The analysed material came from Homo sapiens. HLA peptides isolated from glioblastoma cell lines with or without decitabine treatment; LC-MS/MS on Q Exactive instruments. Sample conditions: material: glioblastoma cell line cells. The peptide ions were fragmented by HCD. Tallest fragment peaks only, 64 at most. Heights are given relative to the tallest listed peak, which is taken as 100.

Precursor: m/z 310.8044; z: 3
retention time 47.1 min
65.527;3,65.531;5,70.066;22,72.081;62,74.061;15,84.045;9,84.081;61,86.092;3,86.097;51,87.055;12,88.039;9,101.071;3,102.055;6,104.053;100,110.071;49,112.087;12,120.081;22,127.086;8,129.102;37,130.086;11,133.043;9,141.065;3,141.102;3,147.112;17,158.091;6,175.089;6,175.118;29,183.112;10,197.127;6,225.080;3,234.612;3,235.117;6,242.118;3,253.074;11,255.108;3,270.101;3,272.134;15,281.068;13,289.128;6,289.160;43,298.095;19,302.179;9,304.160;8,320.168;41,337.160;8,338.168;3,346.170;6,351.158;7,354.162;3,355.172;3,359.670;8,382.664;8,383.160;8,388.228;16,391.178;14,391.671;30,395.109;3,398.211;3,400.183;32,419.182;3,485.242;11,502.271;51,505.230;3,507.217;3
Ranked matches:
  MC[+57.0215]HNVNR | high
Modifications: carbamidomethylation on C2
Chemical formula: C35H59N15O11S2
Error: -5.0 ppm
Share of listed intensity explained: 54%
Protein: GMP synthase [glutamine-hydrolyzing] (GMPS, P49915)
Protein positions: 553-559
Protein's organism: Homo sapiens
Neutral mass: 929.391 Da
Order not shown by the fragments: none
Fragment ions: imm(V) 72.081; imm(N) 87.055; imm(M) 104.053; imm(H) 110.071; imm(R-NH3) 112.087; imm(C(cam)) 133.043; y1-NH3+ 158.091; y1+ 175.118; internal C[+57.0215]H-CO 270.101; y2-NH3+ 272.134; y2+ 289.160; internal C[+57.0215]H 298.095; y5++ 320.168; y3+ 388.228; y6-NH3++ 391.671; y6++ 400.183; y4-NH3+ 485.242; y4+ 502.271